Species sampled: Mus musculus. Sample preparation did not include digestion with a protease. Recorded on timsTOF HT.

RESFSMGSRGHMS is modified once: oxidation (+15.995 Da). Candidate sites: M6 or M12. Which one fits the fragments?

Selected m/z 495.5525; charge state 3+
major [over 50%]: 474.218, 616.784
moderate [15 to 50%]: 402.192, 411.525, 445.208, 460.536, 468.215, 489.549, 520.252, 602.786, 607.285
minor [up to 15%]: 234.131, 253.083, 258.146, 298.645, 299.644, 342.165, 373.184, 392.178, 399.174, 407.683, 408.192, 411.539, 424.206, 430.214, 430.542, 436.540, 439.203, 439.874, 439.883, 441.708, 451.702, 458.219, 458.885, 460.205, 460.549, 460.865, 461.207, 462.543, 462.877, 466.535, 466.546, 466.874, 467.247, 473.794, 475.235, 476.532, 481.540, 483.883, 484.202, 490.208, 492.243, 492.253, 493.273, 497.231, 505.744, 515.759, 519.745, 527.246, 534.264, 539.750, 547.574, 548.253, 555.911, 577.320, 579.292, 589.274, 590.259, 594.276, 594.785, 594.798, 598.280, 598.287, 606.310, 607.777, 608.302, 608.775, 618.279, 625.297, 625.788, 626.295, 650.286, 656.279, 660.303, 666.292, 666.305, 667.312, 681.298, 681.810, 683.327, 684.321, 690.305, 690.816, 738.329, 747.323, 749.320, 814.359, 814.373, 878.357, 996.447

RESFSMGSRGHM(ox)S, modified at M12. With the modification on M12 there is a fit to b10²⁺ at 548.253, b11²⁺ at 616.784 and y7 at 747.323; with it on M6 there is not.

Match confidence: 99%
Matched peaks: 253.083 is y2 | 373.184 is b3 | 474.218 is prec-CH4SO³⁺ | 489.549 is prec-H2O³⁺ | 519.745 is b9²⁺ | 520.252 is b4 | 539.750 is b10-NH3²⁺ | 548.253 is b10²⁺ | 579.292 is a5 | 589.274 is b5-H2O | 590.259 is b5-NH3 | 607.285 is b5 | 607.777 is b11-H2O²⁺ | 616.784 is b11²⁺ | 681.298 is b12-H2O²⁺ | 683.327 is y7-CH4SO | 690.305 is y6 | 738.329 is b6 | 747.323 is y7 | 814.359 is y8-CH4SO | 878.357 is y8